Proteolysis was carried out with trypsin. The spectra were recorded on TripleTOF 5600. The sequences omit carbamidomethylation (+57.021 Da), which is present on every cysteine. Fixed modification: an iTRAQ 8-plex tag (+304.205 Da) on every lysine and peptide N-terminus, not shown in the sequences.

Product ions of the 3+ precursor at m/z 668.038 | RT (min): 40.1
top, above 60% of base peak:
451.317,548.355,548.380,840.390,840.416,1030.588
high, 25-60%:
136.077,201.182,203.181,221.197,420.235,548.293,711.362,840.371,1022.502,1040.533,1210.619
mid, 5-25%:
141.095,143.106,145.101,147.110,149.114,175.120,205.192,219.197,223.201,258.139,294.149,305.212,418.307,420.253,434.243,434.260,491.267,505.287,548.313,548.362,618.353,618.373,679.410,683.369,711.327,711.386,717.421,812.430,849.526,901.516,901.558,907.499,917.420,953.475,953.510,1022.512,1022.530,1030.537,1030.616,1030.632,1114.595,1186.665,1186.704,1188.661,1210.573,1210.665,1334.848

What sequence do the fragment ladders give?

The precursor appears at m/z 668.038 with charge 3+; its neutral mass is 2001.092 Da.

Reading the y ions from the C-terminus, with water plus a proton (19.018) as the start:
y1 451.317: +432.299 = K(+304.21)
y2 548.362: +97.045 = P
y3 679.410: +131.048 = M
y5 849.526: +170.116 = a gap (could be A + V, or G + L/I, in either order)
Beyond the last y ion, up to the whole peptide (MH+): 1152.57 = an open gap

The b-ion series, read from the N-terminus, with a start of 1.007 (one proton):
b1 420.235: +419.228 = D with the terminal +304.21
b2 491.267: +71.032 = A
b3 548.293: +57.026 = G
b4 711.362: +163.069 = Y
b5 840.416: +129.054 = E
b7 1040.533: +200.117 = a gap (could be L/I + S, or T + V, in either order)
b9 1210.619: +170.086 = a gap (could be A + V, or G + L/I, in either order)

Given the precursor mass, the b ion at 1040.533 and the y ion at 849.526 break bonds that are 113.05 apart: L/I
Given the precursor mass, the b ion at 1210.619 and the y ion at 849.526 break bonds that are 57.04 apart: G
Given the precursor mass, the b ion at 1210.619 and the y ion at 679.410 break bonds that are 113.08 apart: L/I

The steps fix DAGYE<200.117>LGLMPK, where a mass stands for residues that they leave open. Each L may be isoleucine.

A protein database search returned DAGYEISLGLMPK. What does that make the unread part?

The gap of 200.117 is IS, calculated 200.116.
Its calculated mass is 2001.107 Da, and the precursor gives 2001.092.

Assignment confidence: 99%
Assigned peaks: y1 at 451.317, y2 at 548.362, y3 at 679.410, y5 at 849.526, b1 at 420.235, b2 at 491.267, b3 at 548.293, b4 at 711.362, b5 at 840.416, b6 at 953.475, b7 at 1040.533, b9 at 1210.619, b7-H2O at 1022.512, a4 at 683.369, immonium Y at 136.077, tag ion at 305.212